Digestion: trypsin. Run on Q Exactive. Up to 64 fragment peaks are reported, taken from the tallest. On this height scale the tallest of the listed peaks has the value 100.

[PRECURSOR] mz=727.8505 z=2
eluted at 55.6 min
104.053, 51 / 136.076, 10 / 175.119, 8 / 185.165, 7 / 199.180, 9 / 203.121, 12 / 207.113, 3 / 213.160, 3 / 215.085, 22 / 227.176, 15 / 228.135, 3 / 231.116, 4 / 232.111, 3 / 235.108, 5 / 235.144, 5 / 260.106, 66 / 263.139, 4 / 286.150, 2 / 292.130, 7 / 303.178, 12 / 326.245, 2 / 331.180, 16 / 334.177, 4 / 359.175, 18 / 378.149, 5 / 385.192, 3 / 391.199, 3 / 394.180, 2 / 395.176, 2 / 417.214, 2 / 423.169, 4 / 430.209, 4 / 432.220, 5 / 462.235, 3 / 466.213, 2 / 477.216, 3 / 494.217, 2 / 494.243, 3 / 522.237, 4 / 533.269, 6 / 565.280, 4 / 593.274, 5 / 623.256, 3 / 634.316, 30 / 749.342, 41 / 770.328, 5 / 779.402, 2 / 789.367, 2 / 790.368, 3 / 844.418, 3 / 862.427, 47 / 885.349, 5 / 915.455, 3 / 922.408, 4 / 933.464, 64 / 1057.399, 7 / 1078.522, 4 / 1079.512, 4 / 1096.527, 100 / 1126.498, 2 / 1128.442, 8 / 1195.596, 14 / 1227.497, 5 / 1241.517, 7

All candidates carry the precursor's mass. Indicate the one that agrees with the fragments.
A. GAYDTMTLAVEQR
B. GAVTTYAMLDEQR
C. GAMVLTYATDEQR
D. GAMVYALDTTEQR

Chosen: D (GAMVYALDTTEQR). The matched b and y ions number 4 for A, 5 for B, 7 for C and 14 for D.

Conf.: 0.99
Fragment ions: 1096.527 is y9; 260.106 is b3; 933.464 is y8; 104.053 is imm M; 862.427 is y7; 749.342 is y6; 634.316 is y5; 359.175 is b4; 331.180 is a4; 1195.596 is y10; 203.121 is int. MV-CO; 303.178 is y2; 136.076 is imm Y; 175.119 is y1; 533.269 is y4; 235.108 is int. YA; 593.274 is b6; 432.220 is y3; 235.144 is int. VY-CO; 263.139 is int. VY; 231.116 is int. MV; 565.280 is a6; 1078.522 is y9-H2O; 522.237 is b5; 334.177 is int. VYA; 494.243 is a5; 232.111 is a3; 207.113 is int. YA-CO; 915.455 is y8-H2O; 844.418 is y7-H2O; 286.150 is y2-NH3; 394.180 is int. MVY